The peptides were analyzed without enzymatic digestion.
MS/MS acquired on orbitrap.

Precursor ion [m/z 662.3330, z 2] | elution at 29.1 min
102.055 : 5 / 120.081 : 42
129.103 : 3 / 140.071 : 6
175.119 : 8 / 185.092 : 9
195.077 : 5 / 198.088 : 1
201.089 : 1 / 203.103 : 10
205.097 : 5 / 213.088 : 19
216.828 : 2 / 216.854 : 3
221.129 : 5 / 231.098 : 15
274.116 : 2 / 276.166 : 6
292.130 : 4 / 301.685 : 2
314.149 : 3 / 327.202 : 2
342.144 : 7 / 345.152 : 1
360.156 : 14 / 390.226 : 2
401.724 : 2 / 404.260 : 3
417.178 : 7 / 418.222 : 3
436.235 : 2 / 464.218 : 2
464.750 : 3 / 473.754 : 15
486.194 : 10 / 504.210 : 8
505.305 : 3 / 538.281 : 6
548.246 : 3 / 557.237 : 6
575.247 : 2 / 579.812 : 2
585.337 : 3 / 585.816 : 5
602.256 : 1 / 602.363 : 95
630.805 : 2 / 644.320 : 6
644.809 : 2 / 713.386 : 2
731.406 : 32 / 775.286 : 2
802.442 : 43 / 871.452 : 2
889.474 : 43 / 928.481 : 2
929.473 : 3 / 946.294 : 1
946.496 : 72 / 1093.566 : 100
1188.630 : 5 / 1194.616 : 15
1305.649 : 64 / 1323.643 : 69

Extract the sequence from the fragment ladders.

For precursor m/z 662.3330 and charge 2+: neutral mass 1322.651 Da.

Stepping through the y ions from the C-terminus, beginning from water plus a proton (19.018):
y1 175.119: +156.101 = R
y2 276.166: +101.047 = T
y3 404.260: +128.094 = K
y4 505.305: +101.045 = T
y5 602.363: +97.058 = P
y6 731.406: +129.043 = E
y7 802.442: +71.036 = A
y8 889.474: +87.032 = S
y9 946.496: +57.022 = G
y10 1093.566: +147.070 = F
y11 1194.616: +101.050 = T
Mass difference, last y ion to MH+: 129.04 = E

ETFGSAEPTKTR is the matched peptide, and its calculated mass is 1322.647 Da.

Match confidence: 99%
Peaks accounted for: 102.055 = a1 | 120.081 = immonium F | 175.119 = y1 | 201.089 = int AE | 203.103 = a2 | 205.097 = int FG | 213.088 = b2-H2O | 231.098 = b2 | 276.166 = y2 | 292.130 = int FGS | 327.202 = int PTK | 360.156 = b3-H2O | 401.724 = y7++ | 404.260 = y3 | 417.178 = b4-H2O | 436.235 = y8-H2O++ | 464.750 = y9-H2O++ | 473.754 = y9++ | 504.210 = b5-H2O | 505.305 = y4 | 538.281 = y10-H2O++ | 575.247 = b6-H2O | 585.337 = y5-NH3 | 602.363 = y5 | 731.406 = y6 | 802.442 = y7 | 889.474 = y8 | 928.481 = y9-H2O | 929.473 = y9-NH3 | 946.496 = y9 | 1093.566 = y10 | 1194.616 = y11